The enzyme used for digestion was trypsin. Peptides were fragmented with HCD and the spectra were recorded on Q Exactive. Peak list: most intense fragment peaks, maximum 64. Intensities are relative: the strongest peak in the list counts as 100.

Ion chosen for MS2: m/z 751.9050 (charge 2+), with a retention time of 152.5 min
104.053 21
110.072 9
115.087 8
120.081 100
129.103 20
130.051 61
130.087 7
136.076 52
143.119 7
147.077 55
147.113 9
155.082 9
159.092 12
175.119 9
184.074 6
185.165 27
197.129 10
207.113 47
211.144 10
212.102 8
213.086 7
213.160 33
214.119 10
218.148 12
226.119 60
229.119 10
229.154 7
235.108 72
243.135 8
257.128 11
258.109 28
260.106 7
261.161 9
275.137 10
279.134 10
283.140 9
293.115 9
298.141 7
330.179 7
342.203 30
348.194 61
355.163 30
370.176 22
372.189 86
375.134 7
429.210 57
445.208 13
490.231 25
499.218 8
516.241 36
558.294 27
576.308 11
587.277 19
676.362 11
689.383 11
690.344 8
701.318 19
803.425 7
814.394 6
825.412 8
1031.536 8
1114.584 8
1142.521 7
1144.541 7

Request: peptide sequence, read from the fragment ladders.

The 2+ precursor ion, m/z 751.9050, has neutral mass 1501.795 Da.

Series: y; read from: C-terminus; start: water plus a proton (19.018):
y1 147.077: +128.059 = Q
y2 275.137: +128.060 = Q
y3 372.189: +97.052 = P
y4 429.210: +57.021 = G
y5 516.241: +87.031 = S
y6 587.277: +71.036 = A
y7 701.318: +114.041 = N
y8 814.394: +113.076 = L/I
MH+ minus the last y ion: 688.41 = an unresolved gap

b series from the N-terminal end, starting value H+ (1.007):
b2 235.108: +234.101 = a gap, perhaps A + Y, or F + S, or H + P
b3 348.194: +113.086 = L/I
b5 576.308: +228.114 = a gap, perhaps D + L/I, or E + V
b6 689.383: +113.075 = L/I

Reading, N- to C-terminus: <gap 234.101>L<gap 228.114>LLNASGPQQ (unresolved stretches are given as masses). Leu and Ile weigh the same, so both are written L.

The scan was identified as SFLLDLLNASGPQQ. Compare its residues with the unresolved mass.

Gap 234.101 -> SF (234.100)
Gap 228.114 -> LD (228.111)
Whole peptide: calculated 1501.778 Da, measured 1501.795.

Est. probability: 99%
Marked peaks:
immonium F: 120.081
y1-NH3: 130.051
y1: 147.077
int(GP): 155.082
a2: 207.113
int(PQ): 226.119
int(LD): 229.119
b2: 235.108
y2-NH3: 258.109
int(FL): 261.161
y2: 275.137
int(GPQ): 283.140
b3-H2O: 330.179
int(LLD): 342.203
b3: 348.194
y3-NH3: 355.163
int(SGPQ): 370.176
y3: 372.189
y4: 429.210
y5-NH3: 499.218
y5: 516.241
b5-H2O: 558.294
b5: 576.308
y6: 587.277
b6: 689.383
y7: 701.318
y8: 814.394
b11-NH3: 1114.584